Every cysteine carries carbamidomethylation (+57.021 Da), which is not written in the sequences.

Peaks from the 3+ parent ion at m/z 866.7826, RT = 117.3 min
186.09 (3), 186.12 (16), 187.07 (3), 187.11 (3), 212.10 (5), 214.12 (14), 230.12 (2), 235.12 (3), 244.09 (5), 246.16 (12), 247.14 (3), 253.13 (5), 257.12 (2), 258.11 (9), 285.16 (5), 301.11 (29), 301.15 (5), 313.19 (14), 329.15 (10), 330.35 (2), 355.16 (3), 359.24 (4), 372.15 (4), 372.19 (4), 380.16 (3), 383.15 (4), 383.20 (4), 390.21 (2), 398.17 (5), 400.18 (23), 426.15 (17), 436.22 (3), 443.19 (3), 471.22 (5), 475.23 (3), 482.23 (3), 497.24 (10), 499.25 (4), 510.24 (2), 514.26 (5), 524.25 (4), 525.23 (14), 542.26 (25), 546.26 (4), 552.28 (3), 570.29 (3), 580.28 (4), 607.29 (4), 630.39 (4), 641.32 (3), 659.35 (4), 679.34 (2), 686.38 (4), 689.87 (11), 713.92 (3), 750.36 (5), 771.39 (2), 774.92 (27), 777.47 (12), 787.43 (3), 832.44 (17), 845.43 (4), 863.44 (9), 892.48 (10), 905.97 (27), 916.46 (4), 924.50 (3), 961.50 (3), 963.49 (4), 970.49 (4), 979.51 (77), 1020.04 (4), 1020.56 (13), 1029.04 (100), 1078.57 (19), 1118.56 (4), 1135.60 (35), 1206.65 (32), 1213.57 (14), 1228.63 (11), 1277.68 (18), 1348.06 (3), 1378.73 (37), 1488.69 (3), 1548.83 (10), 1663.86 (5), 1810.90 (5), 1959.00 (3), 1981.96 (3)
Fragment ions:
246.16	y2 +AR
359.24	y3 +I
630.39	y6 +SAL
777.47	y7 +F
892.48	y8 +D
1206.65	y11 +GEK
1277.68	y12 +A
1378.73	y13 +T
689.87	y13^2
1548.83	y15 +GI
774.92	y15^2
1663.86	y16 +D
832.44	y16^2
905.97	y17^2 +F
979.51	y18^2 +F
1029.04	y19^2 +V
1078.57	y20^2 +V
1135.60	y21^2 +N
1228.63	y23^2 +N(+0.98)A
258.11	b3 +AAN(+0.98)
329.15	b4 +A
443.19	b5 +N
542.26	b6 +V
641.32	b7 +V
970.49	y18-H2O^2
1020.04	y19-H2O^2
426.15	b5-NH3
524.25	b6-H2O
525.23	b6-NH3
230.12	a3
301.15	a4
514.26	a6
186.09	int(AN)
186.12	int(NV-CO)
187.07	int(AN(+0.98))
214.12	int(NV)
247.14	int(VF)
285.16	int(ANV)
301.11	int(N(+0.98)AN)
313.19	int(NVV)
372.15	int(AN(+0.98)AN)
400.18	int(N(+0.98)ANV)
Best hit: AAN(+0.98)ANVVFFDGITAGEKDFSALIAR
Posterior probability: 0.90
Backbone bonds with an ion: 17 of 24 | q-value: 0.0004 | Species: Escherichia coli

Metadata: The sample material stems from Escherichia coli. The sample: strain: K-12; material: cell pellet; medium: M9 minimal medium with glucose. The proteins underwent trypsin digestion. Acquisition: HCD on Q Exactive Plus.